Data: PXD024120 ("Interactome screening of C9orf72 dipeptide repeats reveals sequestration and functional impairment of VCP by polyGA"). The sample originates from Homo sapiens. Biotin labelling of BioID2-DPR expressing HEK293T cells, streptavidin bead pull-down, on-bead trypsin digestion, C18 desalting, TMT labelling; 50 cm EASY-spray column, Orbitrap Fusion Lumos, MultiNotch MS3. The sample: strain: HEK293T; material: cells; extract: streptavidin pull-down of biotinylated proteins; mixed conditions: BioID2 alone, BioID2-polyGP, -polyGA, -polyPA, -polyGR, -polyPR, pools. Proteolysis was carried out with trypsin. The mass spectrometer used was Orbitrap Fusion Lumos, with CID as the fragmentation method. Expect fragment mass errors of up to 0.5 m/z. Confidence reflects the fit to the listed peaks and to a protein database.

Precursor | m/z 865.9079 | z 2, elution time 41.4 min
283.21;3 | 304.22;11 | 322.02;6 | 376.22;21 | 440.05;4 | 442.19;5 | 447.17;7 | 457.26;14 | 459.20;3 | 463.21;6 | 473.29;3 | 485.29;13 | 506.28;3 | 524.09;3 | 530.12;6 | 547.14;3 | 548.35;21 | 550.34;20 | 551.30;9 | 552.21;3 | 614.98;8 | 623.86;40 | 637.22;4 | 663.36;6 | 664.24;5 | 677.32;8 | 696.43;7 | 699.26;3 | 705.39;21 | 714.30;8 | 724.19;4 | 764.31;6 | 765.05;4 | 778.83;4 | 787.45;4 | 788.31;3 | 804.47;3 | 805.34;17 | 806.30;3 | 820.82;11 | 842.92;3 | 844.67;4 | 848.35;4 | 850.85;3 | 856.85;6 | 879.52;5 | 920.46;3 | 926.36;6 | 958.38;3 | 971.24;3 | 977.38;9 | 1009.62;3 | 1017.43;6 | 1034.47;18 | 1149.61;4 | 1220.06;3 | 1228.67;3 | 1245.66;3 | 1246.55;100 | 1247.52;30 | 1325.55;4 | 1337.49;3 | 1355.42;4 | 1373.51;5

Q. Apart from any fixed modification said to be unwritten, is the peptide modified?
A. Yes, the following: a TMT 6/10/11-plex tag on K14.

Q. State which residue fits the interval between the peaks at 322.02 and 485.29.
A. Here the gap is 163.27, a match for tyrosine (Y) with its residue mass of 163.06.

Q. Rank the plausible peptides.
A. SSFYPDGGDQETAK(+229.16)
Posterior probability: 99%

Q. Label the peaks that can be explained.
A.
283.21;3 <none> | 304.22;11 <b3-H2O> | 322.02;6 <b3> | 376.22;21 <y1> | 440.05;4 <none> | 442.19;5 <none> | 447.17;7 <y2> | 457.26;14 <a4> | 459.20;3 <none> | 463.21;6 <none> | 473.29;3 <none> | 485.29;13 <b4> | 506.28;3 <none> | 524.09;3 <none> | 530.12;6 <none> | 547.14;3 <none> | 548.35;21 <y3> | 550.34;20 <none> | 551.30;9 <none> | 552.21;3 <none> | 614.98;8 <none> | 623.86;40 <y10(2+)> | 637.22;4 <none> | 663.36;6 <none> | 664.24;5 <none> | 677.32;8 <y4> | 696.43;7 <none> | 699.26;3 <none> | 705.39;21 <y11(2+)> | 714.30;8 <none> | 724.19;4 <none> | 764.31;6 <none> | 765.05;4 <none> | 778.83;4 <y12(2+)> | 787.45;4 <y5-H2O> | 788.31;3 <none> | 804.47;3 <none> | 805.34;17 <y5> | 806.30;3 <y5 iso1> | 820.82;11 <none> | 842.92;3 <none> | 844.67;4 <none> | 848.35;4 <none> | 850.85;3 <none> | 856.85;6 <precursor-H2O(2+)> | 879.52;5 <none> | 920.46;3 <y6> | 926.36;6 <b9> | 958.38;3 <none> | 971.24;3 <none> | 977.38;9 <y7> | 1009.62;3 <none> | 1017.43;6 <y8-NH3> | 1034.47;18 <y8> | 1149.61;4 <y9> | 1220.06;3 <none> | 1228.67;3 <y10-H2O> | 1245.66;3 <none> | 1246.55;100 <y10> | 1247.52;30 <y10 iso1> | 1325.55;4 <none> | 1337.49;3 <b13-H2O> | 1355.42;4 <b13> | 1373.51;5 <none>